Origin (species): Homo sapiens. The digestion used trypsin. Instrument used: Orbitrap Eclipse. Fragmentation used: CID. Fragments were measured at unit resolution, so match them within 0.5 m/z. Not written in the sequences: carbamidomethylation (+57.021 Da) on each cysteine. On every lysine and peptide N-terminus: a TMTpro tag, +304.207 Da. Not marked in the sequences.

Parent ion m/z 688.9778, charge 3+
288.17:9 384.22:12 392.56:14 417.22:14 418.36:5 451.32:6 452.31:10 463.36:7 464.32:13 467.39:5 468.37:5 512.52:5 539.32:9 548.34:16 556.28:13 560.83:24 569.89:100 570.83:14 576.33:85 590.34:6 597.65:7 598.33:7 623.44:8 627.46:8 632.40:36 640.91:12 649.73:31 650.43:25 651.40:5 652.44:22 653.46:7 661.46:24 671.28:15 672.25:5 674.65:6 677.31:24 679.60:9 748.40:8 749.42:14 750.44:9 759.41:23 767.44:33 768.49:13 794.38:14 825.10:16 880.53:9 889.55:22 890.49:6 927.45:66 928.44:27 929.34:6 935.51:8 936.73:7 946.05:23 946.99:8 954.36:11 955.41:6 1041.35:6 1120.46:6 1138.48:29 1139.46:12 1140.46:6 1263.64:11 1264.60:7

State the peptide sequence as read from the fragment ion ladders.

The neutral mass of the precursor (m/z 688.9778, 3+) is 2063.912 Da.

y-ion ladder, read starting at the C-terminus, from H2O plus a proton (19.018):
y2 288.17: +269.15 = perhaps L/I + R (order unknown)
y3 417.22: +129.05 = E
y4 548.34: +131.12 = M
y6 794.38: +246.04 = perhaps D + M, or F + V, or M(+15.99) + V (order unknown)
y7 954.36: +159.98 = C(+57.02)
y8 1041.35: +86.99 = S
y9 1138.48: +97.13 = P
From the final y ion to the whole peptide (MH+): 926.44 = unidentified residues

Here is the b series, read from the N-terminus and starting from a proton (1.007):
b1 452.31: +451.30 = F with the terminal +304.21
b2 539.32: +87.01 = S
b3 652.44: +113.12 = L/I
b4 767.44: +115.00 = D
b5 927.45: +160.01 = C(+57.02)

What the steps support is FSLDCPSC[246.04 Da]ME[269.15 Da]; they leave the rest open. L stands for leucine or isoleucine, which have the same mass.

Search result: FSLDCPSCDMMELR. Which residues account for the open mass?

246.04 = DM (calculated 246.067)
269.15 = LR (calculated 269.185)
Its calculated mass is 2063.911 Da, and the precursor gives 2063.912.

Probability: 99%
What each peak is:
| m/z | ion |
|---|---|
| 288.17 | y2 |
| 384.22 | b4^2+ |
| 417.22 | y3 |
| 418.36 | y3 M+1 |
| 452.31 | b1 |
| 539.32 | b2 |
| 548.34 | y4 |
| 556.28 | b7^2+ |
| 560.83 | y9-18^2+ |
| 569.89 | y9^2+ |
| 627.46 | b8-18^2+ |
| 640.91 | y10-18^2+ |
| 649.73 | y10^2+ |
| 652.44 | b3 |
| 653.46 | b3 M+1 |
| 749.42 | b4-18 |
| 759.41 | b10^2+ |
| 767.44 | b4 |
| 768.49 | b4 M+1 |
| 794.38 | y6 |
| 825.10 | b11^2+ |
| 880.53 | b12-18^2+ |
| 889.55 | b12^2+ |
| 927.45 | b5 |
| 928.44 | b5 M+1 |
| 946.05 | b13^2+ |
| 954.36 | y7 |
| 955.41 | y7 M+1 |
| 1041.35 | y8 |
| 1120.46 | y9-18 |
| 1138.48 | y9 |
| 1139.46 | y9 M+1 |